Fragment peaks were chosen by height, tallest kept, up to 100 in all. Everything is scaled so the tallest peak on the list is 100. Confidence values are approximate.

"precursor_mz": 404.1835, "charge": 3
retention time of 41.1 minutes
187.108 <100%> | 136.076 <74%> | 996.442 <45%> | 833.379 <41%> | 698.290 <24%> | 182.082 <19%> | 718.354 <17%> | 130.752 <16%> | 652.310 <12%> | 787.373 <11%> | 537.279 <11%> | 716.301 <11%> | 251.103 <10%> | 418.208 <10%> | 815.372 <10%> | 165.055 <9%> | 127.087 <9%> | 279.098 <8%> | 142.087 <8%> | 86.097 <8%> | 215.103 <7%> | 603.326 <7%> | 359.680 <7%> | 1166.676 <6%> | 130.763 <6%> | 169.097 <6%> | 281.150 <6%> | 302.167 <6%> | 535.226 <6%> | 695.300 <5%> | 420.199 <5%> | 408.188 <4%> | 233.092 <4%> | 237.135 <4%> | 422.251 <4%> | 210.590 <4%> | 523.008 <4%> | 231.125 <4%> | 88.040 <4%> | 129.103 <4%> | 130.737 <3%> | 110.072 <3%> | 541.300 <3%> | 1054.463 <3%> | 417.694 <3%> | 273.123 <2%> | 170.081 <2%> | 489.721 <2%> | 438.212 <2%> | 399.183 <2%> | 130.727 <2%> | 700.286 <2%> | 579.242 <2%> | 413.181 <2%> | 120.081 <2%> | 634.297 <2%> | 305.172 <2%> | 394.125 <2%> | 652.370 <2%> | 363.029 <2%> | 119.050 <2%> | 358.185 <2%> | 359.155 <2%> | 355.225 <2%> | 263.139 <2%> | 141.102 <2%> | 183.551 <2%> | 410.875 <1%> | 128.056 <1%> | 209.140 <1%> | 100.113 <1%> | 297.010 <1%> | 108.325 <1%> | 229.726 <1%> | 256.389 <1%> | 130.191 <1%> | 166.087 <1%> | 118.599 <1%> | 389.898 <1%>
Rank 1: DVYDDGKHVY
Est. probability: 99%
Could also be: nothing close
Formula: C54H75N13O19; Mass error: -1.3 ppm; Matched intensity: 63%; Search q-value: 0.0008; Protein match: Ribosomal protein S6 kinase alpha-1 (RPS6KA1, Q15418); Residues: 477-486; Observed mass: 1209.529 Da; Stretches of unproven order: D1-V2, G6-K7
Interpreted peaks: a2 187.108, Imm-Y 136.076, y8 996.442, y7 833.379, y1 182.082, y6 718.354, YD-CO internal 251.103, y3 418.208, y7-H2O 815.372, YD internal 279.098, b2 215.103, y5 603.326, y6^2 359.680, y2 281.150, y5^2 302.167, y7-H2O^2 408.188, HV internal 237.135, GKHV internal 422.251, a1 88.040, Imm-H 110.072, y8-H2O^2 489.721, DGKH internal 438.212, YDD internal 394.125, y2-H2O 263.139, HV-CO internal 209.140

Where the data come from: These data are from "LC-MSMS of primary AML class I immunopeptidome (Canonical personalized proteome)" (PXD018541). Sample origin: Homo sapiens. Recorded for this sample: material: xenograft tumor from NSG mouse; clinical group: acute myeloid leukemia; extract: MHC class I peptides. The analysis was done without digesting the sample with a protease. The measurements were made on Q Exactive HF.